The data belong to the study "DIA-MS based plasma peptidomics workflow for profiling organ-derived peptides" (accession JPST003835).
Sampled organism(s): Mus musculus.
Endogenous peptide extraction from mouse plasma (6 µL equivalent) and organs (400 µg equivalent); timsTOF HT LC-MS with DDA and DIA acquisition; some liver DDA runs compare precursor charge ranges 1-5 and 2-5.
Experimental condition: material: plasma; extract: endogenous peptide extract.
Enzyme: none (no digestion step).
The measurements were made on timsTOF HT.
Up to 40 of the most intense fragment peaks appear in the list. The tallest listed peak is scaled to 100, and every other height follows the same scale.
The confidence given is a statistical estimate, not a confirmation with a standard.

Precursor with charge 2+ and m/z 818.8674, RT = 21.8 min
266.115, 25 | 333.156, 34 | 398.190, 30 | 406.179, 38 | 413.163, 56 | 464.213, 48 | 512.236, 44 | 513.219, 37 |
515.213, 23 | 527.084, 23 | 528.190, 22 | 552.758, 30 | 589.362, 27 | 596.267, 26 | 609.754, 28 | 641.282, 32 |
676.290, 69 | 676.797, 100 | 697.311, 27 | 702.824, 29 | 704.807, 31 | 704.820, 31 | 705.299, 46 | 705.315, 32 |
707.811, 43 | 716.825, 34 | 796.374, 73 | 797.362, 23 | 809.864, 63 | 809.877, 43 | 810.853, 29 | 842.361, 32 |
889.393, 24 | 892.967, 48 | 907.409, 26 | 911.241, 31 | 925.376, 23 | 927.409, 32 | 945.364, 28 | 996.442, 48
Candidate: LDGPEEAECTKTGTW (99%)
Modifications: none
Monoisotopic mass: 1635.7087 Da
Error: +7.1 ppm
Bonds covered: 7 of 14
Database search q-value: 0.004
Measured neutral mass: 1635.720 Da
Order taken from the database: L1-D2, P4-E5, A7-E8, C9-K11, T12-T14
Peak annotations: y4+ (464.21); b5+ (512.24); b6+ (641.28); y12++ (676.29); y12++ 13C (676.80); y13++ (704.81); y13++ 13C (705.32); b14-H2O++ (707.81); b14++ (716.83); y7+ (796.37); precursor-H2O++ (809.86); y8-H2O+ (907.41); y9+ (996.44)